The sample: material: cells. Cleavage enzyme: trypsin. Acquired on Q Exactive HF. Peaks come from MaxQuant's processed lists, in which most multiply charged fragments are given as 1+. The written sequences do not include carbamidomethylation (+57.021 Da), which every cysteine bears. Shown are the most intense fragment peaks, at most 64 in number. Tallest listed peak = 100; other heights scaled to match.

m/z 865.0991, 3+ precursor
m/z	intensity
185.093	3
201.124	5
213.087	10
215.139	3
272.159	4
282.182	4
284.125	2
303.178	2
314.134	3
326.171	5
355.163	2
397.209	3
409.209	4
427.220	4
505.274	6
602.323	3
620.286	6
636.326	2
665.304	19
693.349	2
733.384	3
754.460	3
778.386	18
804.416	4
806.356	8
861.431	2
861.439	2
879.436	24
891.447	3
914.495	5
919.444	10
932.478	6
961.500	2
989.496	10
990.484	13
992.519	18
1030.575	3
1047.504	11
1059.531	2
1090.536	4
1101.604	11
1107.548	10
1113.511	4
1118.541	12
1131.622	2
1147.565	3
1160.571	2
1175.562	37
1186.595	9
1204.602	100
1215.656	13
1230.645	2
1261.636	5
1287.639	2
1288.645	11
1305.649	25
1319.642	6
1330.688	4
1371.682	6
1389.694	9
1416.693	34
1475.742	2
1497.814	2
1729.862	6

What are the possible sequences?
* DAPAAGHWLAGAGITPDLTLCSTAAR	0.99

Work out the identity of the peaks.
185.09 (int. PD-CO), 213.09 (int. PD), 215.14 (int. IT), 272.16 (int. GIT), 284.13 (b3), 314.13 (int. TPD), 326.17 (int. PDL), 355.16 (b4), 427.22 (int. ITPD), 505.27 (y5), 620.29 (b7), 665.30 (y6), 778.39 (y7), 806.36 (b8), 861.43 (y8-H2O), 879.44 (y8), 891.45 (a9), 919.44 (b9), 990.48 (b10), 992.52 (y9), 1047.50 (b11), 1107.55 (y10), 1118.54 (b12), 1147.57 (a13), 1175.56 (b13), 1186.60 (y11-H2O), 1204.60 (y11), 1287.64 (y12-H2O), 1288.65 (b14), 1305.65 (y12), 1371.68 (b15-H2O), 1389.69 (b15), 1475.74 (y14)

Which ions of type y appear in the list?
y5, y6, y7, y8, y9, y10, y11, y12 and y14.

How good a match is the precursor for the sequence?
Calc. m/z 865.0991, error 0.0 ppm.

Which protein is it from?
Phosphoglyceromutase (SRIMR7_32060, A0ABY3Z917), residues 36 to 61.